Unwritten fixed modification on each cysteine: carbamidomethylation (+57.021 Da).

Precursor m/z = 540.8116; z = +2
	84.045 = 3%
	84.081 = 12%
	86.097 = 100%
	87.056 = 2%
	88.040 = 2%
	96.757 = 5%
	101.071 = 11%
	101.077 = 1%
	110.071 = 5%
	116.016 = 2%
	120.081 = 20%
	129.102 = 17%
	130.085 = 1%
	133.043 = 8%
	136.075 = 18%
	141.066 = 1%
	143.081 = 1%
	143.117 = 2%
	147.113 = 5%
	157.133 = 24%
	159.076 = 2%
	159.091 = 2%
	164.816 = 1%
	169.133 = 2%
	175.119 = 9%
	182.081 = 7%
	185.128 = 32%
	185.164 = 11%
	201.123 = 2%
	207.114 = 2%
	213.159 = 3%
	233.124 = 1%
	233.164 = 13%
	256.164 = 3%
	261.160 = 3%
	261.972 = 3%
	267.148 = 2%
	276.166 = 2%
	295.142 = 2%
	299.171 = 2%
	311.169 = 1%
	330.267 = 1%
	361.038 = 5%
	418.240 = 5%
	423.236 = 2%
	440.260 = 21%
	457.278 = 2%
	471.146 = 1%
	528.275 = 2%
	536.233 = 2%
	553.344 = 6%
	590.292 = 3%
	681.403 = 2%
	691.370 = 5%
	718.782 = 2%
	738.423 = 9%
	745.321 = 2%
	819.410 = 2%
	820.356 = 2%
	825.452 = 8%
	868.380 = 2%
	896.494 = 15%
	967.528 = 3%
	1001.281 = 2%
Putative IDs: {"IAASGQLPAPR": "99%"}
Modified residues: none; Calculated monoisotopic mass: 1079.6087 Da; Cleavages seen: 7 of 10; Protein match: Rab9 effector protein with kelch motifs (TRIADDRAFT_58524, B3S2Y0); Residues: 127-137; Neutral mass: 1079.609 Da
Peak annotations:
175.12  y1
440.26  y4
553.34  y5
681.40  y6
825.45  y8
896.49  y9
967.53  y10
185.13  b2
256.16  b3
528.28  b6
423.24  y4-NH3
157.13  a2
141.07  internal AS-H2O
143.08  internal AA
159.08  internal AS
299.17  internal GQL
84.05  Imm-Q-NH3
86.10  Imm-L/I
101.07  Imm-Q

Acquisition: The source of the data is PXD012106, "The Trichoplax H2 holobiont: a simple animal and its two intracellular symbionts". The sample was obtained from Trichoplax sp. H2. Metaproteomics of whole Trichoplax H2 animals hosting two intracellular bacterial symbionts. Pooled samples of 10 or 30 individuals were analysed to characterise symbiont physiology. No experimental contrast between conditions is designed. Experimental condition: material: whole animals. Proteins were digested with trypsin. Instrument: Q Exactive (fragmentation by HCD).